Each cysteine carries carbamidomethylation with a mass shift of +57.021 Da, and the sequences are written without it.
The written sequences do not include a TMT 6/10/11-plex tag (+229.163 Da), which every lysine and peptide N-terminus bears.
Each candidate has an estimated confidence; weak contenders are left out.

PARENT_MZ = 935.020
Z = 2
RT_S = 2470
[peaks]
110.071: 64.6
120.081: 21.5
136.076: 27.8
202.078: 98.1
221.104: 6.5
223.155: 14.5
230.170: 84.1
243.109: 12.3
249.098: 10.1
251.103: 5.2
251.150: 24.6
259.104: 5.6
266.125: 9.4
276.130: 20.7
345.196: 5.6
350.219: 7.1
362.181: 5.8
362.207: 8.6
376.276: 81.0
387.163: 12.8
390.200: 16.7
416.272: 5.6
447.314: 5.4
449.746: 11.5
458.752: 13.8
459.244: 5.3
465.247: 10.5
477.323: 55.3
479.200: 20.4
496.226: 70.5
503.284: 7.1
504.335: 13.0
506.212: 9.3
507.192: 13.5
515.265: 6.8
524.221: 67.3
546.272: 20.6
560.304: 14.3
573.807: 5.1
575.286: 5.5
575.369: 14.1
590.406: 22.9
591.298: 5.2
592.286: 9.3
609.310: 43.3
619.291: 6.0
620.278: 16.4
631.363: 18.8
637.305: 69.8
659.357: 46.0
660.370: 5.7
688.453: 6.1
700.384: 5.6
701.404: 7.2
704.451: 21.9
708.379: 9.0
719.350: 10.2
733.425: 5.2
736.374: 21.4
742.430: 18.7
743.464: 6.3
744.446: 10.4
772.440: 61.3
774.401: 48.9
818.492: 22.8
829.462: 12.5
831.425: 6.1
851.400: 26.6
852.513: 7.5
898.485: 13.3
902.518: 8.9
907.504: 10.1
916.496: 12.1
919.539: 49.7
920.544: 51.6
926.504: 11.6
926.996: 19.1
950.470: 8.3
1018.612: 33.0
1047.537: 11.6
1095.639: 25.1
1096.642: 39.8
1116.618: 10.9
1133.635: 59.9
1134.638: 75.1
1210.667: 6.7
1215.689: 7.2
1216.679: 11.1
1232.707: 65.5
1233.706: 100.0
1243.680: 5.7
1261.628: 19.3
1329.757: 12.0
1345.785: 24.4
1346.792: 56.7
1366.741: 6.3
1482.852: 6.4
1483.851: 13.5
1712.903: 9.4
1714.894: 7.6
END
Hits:
1) CIGVDPFYLAQK (0.90)
Explained intensity: 17%
Bond coverage: 9 of 11
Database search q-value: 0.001
Source protein: Nucleotide sugar dehydrogenase (EU348_16750, A0A411DQT2)
Termini: one end was not made by the enzyme
Identified fragments:
376.276: y1
504.335: y2
575.369: y3
688.453: y4
1095.639: y7
1210.667: y8
390.200: b1
503.284: b2
560.304: b3
774.401: b5
362.207: a1
926.504: parent-NH3++
120.081: F immonium
136.076: Y immonium
230.170: intact tag

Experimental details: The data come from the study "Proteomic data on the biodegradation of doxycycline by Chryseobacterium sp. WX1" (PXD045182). organism=Chryseobacterium sp. P567. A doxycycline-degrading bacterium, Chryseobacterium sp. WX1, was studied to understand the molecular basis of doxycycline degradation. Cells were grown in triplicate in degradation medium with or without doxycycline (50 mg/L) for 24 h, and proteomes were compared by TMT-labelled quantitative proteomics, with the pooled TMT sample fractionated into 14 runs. Sample details: strain: WX1; material: cells; time: 24 h; medium: doxycycline degradation medium. Digestion protease: trypsin. Fragmentation by HCD; spectra measured on Orbitrap Exploris 480.